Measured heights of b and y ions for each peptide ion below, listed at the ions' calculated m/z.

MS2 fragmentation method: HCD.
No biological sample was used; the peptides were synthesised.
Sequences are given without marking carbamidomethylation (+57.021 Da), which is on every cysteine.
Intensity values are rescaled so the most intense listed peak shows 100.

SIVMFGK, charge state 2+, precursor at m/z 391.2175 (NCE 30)
```
351.203 [100] y3,
581.312 [95] y5,
204.134 [56] y2,
482.243 [49] y4,
201.123 [39] b2,
147.113 [24] y1,
300.192 [3] b3,
694.396 [1] y6,
291.159 [1] y5 2+
```

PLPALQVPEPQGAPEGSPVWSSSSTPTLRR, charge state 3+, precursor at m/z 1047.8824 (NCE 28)
```
1212.101 [100] y23 2+,
1099.053 [27] y21 2+,
1261.635 [13] y24 2+,
1466.252 [10] y28 2+,
211.144 [9] b2,
719.445 [8] b7,
1325.665 [8] y25 2+,
620.377 [7] b6,
379.234 [7] b4,
922.469 [5] y17 2+,
1382.207 [5] y26 2+,
492.318 [4] b5,
175.119 [4] y1,
986.498 [3] y19 2+,
809.421 [3] y15 2+,
1417.725 [3] y27 2+,
308.197 [2] b3,
1163.575 [1] y22 2+,
737.394 [1] y13 2+,
546.294 [1] y10 2+,
957.987 [1] y18 2+,
1617.834 [1] y15,
642.405 [1] y5,
639.333 [1] y11 2+,
321.706 [1] y5 2+,
1560.813 [1] y14,
780.910 [1] y14 2+
```

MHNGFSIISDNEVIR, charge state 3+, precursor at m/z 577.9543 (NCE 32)
```
832.416 [100] y7,
787.356 [31] b7,
630.357 [26] y5,
945.500 [24] y8,
745.384 [24] y6,
674.271 [23] b6,
387.271 [11] y3,
269.107 [11] b2,
587.240 [10] b5,
175.119 [10] y1,
516.314 [8] y4,
288.203 [7] y2,
900.440 [5] b8,
383.150 [4] b3,
440.171 [3] b4,
473.254 [2] y8 2+,
337.639 [2] b6 2+,
416.712 [1] y7 2+,
494.239 [1] b9 2+,
673.296 [1] b12 2+,
1058.584 [1] y9,
394.181 [1] b7 2+,
315.682 [1] y5 2+,
987.472 [1] b9,
1102.499 [1] b10
```

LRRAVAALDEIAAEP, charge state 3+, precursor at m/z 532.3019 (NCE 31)
```
640.378 [100] b12 2+,
740.418 [91] b14 2+,
548.317 [87] b10 2+,
116.071 [79] y1,
675.896 [72] b13 2+,
604.859 [55] b11 2+,
483.796 [54] b9 2+,
741.407 [19] y14 2+,
426.282 [3] b8 2+,
426.294 [3] b3,
966.584 [2] b9,
245.113 [2] y2
```

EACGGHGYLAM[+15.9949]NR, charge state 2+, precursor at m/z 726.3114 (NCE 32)
```
840.403 [100] y7,
626.271 [83] y11 2+,
489.235 [51] y8 2+,
612.219 [39] b6,
1091.505 [37] y10,
507.234 [34] y4,
546.256 [33] y10 2+,
977.462 [31] y8,
661.790 [25] y12 2+,
1016.425 [25] b10,
945.388 [25] b9
```

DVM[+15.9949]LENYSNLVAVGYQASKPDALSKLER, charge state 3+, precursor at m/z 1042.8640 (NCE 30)
```
362.138 [100] b3,
1028.573 [39] y9,
1123.611 [34] y21 2+,
916.997 [34] y17 2+,
831.944 [32] y15 2+,
1262.164 [29] y23 2+,
966.531 [28] y18 2+,
1326.685 [27] y24 2+,
215.103 [21] b2,
475.222 [19] b4,
604.265 [17] b5,
816.494 [16] y7,
1205.142 [14] y22 2+,
1662.881 [13] y15,
1023.073 [12] y19 2+,
175.119 [12] y1,
1383.227 [10] y25 2+,
1080.095 [8] y20 2+,
881.371 [7] b7,
1156.668 [6] y10,
881.478 [6] y16 2+,
1195.530 [6] b10,
1243.700 [6] y11,
1314.738 [5] y12,
718.308 [5] b6,
632.373 [4] y5,
1442.796 [4] y13,
803.433 [4] y14 2+,
304.162 [3] y2,
657.872 [3] y12 2+,
721.902 [2] y13 2+,
578.838 [2] y10 2+,
514.790 [2] y9 2+,
417.246 [2] y3
```

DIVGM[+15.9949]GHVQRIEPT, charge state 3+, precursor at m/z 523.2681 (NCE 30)
```
670.343 [100] y12 2+,
620.809 [50] y11 2+,
217.118 [40] y2,
229.118 [32] b2,
743.405 [8] y6,
842.473 [7] y7,
120.066 [5] y1,
518.780 [5] y9 2+,
592.298 [5] y10 2+,
490.270 [4] y8 2+,
615.346 [4] y5,
1036.553 [3] y9,
346.161 [2] y3,
328.187 [2] b3,
979.532 [2] y8,
676.343 [1] b12 2+
```

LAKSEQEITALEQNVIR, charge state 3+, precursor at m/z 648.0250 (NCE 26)
```
758.416 [100] y6,
871.500 [64] y7,
629.373 [56] y5,
786.399 [52] b7,
942.537 [45] y8,
1043.584 [44] y9,
500.769 [30] b9 2+,
1071.568 [28] b10,
436.253 [23] y7 2+,
899.483 [23] b8,
536.288 [17] b10 2+,
288.203 [16] y2,
393.703 [14] b7 2+,
175.119 [14] y1,
522.296 [12] y9 2+,
657.351 [12] b12 2+,
657.357 [12] b6,
1000.531 [10] b9,
185.128 [10] b2,
450.245 [9] b8 2+,
1184.652 [8] b11,
827.936 [7] b15 2+,
592.830 [7] b11 2+,
578.838 [6] y10 2+,
778.402 [6] b14 2+,
379.711 [6] y6 2+,
387.271 [6] y3,
471.772 [3] y8 2+,
315.190 [2] y5 2+
```